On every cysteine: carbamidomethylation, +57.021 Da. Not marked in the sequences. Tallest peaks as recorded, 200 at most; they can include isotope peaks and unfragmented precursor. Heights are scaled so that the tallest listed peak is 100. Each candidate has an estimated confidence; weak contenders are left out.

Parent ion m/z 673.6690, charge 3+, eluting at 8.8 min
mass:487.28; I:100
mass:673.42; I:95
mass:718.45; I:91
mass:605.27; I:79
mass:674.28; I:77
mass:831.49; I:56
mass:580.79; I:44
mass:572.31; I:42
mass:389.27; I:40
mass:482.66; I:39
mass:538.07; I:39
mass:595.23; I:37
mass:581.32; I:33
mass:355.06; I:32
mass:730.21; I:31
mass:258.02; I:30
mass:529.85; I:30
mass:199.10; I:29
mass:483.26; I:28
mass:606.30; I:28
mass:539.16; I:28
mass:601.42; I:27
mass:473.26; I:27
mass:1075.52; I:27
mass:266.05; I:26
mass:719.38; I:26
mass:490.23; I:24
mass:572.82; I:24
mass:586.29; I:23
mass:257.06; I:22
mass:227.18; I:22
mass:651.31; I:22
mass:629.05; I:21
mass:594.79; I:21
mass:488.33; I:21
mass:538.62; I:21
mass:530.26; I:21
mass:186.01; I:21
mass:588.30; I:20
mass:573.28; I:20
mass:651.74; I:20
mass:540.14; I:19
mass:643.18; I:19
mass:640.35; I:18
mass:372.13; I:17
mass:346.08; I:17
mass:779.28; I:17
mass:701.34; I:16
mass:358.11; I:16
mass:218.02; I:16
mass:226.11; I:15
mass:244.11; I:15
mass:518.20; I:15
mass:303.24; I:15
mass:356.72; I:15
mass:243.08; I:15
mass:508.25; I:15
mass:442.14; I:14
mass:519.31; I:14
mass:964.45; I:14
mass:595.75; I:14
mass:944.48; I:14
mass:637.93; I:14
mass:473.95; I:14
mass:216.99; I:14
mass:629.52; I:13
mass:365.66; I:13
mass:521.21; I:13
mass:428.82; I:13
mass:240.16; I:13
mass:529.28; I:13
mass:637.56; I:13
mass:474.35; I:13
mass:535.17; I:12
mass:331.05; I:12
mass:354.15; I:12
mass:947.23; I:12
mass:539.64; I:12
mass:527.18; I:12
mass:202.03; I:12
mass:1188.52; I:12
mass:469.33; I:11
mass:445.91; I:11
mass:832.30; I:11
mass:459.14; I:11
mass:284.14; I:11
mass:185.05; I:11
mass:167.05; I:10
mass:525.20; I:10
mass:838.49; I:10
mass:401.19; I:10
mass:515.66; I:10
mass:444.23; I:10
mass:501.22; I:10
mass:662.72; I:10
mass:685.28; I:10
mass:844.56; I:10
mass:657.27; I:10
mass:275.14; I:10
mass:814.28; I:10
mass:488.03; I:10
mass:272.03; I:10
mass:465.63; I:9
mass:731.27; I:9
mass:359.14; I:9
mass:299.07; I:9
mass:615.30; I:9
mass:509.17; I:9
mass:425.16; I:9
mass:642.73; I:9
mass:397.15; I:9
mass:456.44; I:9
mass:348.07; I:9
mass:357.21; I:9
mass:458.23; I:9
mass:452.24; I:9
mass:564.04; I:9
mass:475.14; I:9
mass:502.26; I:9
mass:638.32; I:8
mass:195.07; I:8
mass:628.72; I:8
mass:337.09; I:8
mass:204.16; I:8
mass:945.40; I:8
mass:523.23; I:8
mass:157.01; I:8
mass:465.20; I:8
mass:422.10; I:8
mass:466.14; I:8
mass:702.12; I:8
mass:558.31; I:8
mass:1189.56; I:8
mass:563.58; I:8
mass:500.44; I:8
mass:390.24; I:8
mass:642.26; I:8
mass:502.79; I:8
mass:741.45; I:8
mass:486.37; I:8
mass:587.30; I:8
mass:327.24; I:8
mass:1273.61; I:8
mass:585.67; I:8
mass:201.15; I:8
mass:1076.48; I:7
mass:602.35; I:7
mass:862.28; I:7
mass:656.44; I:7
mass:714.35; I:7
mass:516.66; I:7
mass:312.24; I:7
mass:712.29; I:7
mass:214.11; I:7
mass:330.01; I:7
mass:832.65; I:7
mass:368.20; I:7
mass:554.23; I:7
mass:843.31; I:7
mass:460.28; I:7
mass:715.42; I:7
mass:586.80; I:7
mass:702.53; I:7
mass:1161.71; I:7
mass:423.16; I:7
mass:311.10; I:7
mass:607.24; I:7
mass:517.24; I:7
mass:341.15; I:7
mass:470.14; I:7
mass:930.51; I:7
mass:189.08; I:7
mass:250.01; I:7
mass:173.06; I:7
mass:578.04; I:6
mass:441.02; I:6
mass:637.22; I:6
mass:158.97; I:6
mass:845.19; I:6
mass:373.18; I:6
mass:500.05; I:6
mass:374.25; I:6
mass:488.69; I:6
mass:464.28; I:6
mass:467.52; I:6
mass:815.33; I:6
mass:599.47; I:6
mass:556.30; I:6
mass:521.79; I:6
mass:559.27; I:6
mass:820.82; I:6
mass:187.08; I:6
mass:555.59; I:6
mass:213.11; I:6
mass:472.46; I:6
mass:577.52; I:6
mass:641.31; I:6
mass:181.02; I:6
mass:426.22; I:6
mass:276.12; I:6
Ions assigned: y2 (275.14); y3 (389.27); y5 (605.27); y6 (718.45); y7 (831.49); b2 (202.03); b4 (473.26); b5 (601.42); b7^2 (445.91); b9 (1075.52); b9^2 (538.07); b10 (1188.52); b10^2 (595.23); b11^2 (651.31); y5-NH3 (588.30); y3 iso1 (390.24); b5 iso1 (602.35); y5 iso1 (606.30); y6 iso1 (719.38); y7 iso1 (832.30); b9 iso1 (1076.48); b10 iso1 (1189.56)
Proposed sequence: SNRDKECGQLLISENQK (prob. 99%)
PTMs: only the fixed ones | Calculated mass: 2017.9851 Da | Precursor error: +0.0 ppm | Share of listed intensity explained: 20% | Backbone bonds with an ion: 10 of 16 | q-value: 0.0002 | Neutral mass: 2017.985 Da | Order taken from the database: S1-N2, R3-D4, E6-C7, G8-Q9, S13-E14, Q16-K17

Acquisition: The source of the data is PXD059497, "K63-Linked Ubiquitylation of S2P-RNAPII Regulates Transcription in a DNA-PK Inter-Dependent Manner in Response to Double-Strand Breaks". Source species: Homo sapiens. Recorded for this sample: strain: U2OS; material: cell lysate immunoprecipitate; treatment: neocarzinostatin; time: 30 min; antibody: S2P-RNAPII; extract: immunoprecipitation, on-bead digestion. The proteins had been digested by trypsin. Mass spectrometer Orbitrap Fusion Lumos, fragmentation HCD. Fragment m/z values are accurate only to about 0.5.